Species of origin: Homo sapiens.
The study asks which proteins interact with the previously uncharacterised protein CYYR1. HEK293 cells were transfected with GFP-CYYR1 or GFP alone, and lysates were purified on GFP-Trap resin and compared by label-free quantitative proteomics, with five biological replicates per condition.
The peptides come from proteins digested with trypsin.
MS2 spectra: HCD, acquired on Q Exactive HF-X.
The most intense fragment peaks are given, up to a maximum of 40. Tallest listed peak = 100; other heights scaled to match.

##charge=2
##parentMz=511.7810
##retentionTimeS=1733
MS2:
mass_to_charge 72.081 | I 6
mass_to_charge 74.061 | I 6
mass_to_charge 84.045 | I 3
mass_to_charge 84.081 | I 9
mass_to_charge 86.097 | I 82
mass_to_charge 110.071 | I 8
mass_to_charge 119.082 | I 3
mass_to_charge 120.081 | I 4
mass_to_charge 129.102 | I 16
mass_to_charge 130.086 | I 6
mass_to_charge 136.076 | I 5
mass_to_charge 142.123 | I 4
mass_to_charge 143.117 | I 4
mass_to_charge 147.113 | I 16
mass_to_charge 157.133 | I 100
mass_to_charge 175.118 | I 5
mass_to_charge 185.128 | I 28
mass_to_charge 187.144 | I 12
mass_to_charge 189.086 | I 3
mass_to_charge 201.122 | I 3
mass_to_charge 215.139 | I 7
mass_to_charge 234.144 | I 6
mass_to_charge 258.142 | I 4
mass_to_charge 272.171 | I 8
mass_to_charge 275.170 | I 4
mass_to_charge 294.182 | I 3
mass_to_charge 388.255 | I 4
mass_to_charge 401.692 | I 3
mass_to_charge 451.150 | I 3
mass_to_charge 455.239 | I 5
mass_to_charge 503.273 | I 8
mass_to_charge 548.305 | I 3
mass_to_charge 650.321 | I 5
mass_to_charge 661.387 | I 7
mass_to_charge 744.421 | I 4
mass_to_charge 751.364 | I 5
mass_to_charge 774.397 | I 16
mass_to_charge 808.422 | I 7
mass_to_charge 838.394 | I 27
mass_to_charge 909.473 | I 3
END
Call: LTM[+15.9949]LNTVSK
Confidence: 99%
Molecular formula: C43H79N11O15S
Precursor mass error: -0.3 ppm
Bonds covered: 6 of 8
Taxon: Homo sapiens
Residues whose order the peaks leave open: N5-V7
Annotated peaks:
72.081,immonium V
74.061,immonium T
84.081,immonium K-NH3
86.097,immonium L/I
129.102,y1-H2O
130.086,y1-NH3
147.113,y1
187.144,a2
215.139,b2
234.144,y2
455.239,y8(2+)
503.273,precursor-NH3(2+)
548.305,y5
661.387,y6
744.421,y7-CH4SO
808.422,y7
909.473,y8